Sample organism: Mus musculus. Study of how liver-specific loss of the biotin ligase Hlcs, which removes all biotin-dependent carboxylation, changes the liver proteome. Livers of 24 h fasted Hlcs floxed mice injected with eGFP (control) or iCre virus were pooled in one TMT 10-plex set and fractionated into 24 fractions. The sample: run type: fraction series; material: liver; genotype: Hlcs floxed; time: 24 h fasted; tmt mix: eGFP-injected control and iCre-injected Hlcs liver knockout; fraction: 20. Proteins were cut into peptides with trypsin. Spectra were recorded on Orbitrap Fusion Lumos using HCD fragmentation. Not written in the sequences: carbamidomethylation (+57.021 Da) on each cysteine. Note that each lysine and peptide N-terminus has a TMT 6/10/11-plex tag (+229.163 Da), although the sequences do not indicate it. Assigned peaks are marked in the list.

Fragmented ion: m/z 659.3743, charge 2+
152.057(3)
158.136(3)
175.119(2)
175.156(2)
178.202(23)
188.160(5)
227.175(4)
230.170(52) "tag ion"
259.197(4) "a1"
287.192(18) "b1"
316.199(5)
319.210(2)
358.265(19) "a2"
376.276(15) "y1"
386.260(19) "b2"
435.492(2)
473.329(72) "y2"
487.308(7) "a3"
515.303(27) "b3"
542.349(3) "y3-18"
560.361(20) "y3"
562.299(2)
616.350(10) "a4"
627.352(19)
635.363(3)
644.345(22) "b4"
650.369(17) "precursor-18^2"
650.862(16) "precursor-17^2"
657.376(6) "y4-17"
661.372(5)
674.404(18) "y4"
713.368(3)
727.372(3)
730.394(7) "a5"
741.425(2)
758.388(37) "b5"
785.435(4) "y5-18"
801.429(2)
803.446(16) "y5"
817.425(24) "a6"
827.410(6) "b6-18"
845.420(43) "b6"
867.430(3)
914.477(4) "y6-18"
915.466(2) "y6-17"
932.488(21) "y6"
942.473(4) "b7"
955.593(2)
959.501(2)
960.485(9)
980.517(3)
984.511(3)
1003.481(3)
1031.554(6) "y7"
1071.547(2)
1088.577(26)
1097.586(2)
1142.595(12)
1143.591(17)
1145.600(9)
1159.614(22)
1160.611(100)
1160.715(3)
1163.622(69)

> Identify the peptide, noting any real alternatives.
GVEENSPK
Chance of being right: 0.99
Other contenders: none

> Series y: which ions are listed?
y1, y2, y3, y4, y5, y6 and y7.